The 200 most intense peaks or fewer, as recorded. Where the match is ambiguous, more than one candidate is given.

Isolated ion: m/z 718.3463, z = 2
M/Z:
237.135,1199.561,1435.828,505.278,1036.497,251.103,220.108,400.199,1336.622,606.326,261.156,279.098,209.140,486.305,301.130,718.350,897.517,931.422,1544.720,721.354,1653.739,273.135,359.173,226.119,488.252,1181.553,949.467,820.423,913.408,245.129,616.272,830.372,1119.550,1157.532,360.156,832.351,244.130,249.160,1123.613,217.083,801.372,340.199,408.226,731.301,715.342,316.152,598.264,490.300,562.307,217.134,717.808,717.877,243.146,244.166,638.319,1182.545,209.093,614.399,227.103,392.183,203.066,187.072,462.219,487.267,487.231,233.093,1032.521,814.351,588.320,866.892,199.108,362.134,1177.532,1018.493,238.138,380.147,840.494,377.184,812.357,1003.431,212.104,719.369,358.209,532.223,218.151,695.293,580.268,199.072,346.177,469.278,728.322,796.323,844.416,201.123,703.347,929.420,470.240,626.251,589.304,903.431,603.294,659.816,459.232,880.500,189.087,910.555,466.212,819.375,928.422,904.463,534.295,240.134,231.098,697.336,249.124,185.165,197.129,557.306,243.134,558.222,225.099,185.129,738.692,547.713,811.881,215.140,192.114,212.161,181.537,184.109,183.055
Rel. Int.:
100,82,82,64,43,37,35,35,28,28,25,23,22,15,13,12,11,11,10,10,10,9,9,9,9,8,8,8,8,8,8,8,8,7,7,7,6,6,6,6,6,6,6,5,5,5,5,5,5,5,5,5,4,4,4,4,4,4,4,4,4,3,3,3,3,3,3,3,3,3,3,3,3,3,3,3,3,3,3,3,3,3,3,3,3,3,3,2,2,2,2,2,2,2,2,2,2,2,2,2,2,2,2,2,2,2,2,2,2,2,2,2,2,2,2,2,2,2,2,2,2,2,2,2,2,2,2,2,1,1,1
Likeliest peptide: VHYSEVDTPFNK (confidence 99%)
Modified residues: none; Elemental formula: C65H94N16O21; Precursor mass error: +0.1 ppm; Explained intensity: 62%; Cleavages seen: 10 of 11; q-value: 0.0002; Protein match: THO complex subunit MFT1 (MFT1, P33441); Protein's organism: Saccharomyces cerevisiae; Order not shown by the fragments: N11-K12
What each peak is:
237.135,b2
1199.561,y10
505.278,y4
1036.497,y9
251.103,internal YS
400.199,b3
1336.622,y11
606.326,y5
261.156,y2
209.140,a2
301.130,internal HY
718.350,precursor^2
931.422,b8
721.354,y6
273.135,internal HY-CO
359.173,internal PFN
488.252,y4-NH3
1181.553,y10-H2O
949.467,y8
820.423,y7
913.408,b8-H2O
245.129,internal PF
616.272,b5
830.372,b7
1157.532,b10-H2O
244.130,y2-NH3
217.083,internal SE
408.226,y3
715.342,b6
316.152,internal SEV
598.264,b5-H2O
217.134,internal PF-CO
243.146,y2-H2O
487.267,y4-H2O
487.231,b4
233.093,internal YS-H2O
588.320,y5-H2O
199.108,internal TP
362.134,internal YSE-H2O
1018.493,y9-H2O
238.138,b2 isotope
380.147,internal YSE
812.357,b7-H2O
199.072,internal SE-H2O
346.177,internal TPF
703.347,y6-H2O
589.304,y5-NH3
189.087,internal SE-CO
466.212,b8^2
697.336,b6-H2O

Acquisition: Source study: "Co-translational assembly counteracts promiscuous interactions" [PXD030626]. Sample from Saccharomyces cerevisiae. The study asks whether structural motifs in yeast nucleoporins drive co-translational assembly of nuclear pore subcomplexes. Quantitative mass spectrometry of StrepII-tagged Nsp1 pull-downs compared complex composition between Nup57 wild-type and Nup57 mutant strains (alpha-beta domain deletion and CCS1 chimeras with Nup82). Sample conditions: material: affinity pull-down eluate. Protease for the digest: trypsin. Mass spectrometer: Orbitrap Fusion Lumos. Fragment peaks have been charge-reduced to 1+ wherever their charge could be determined.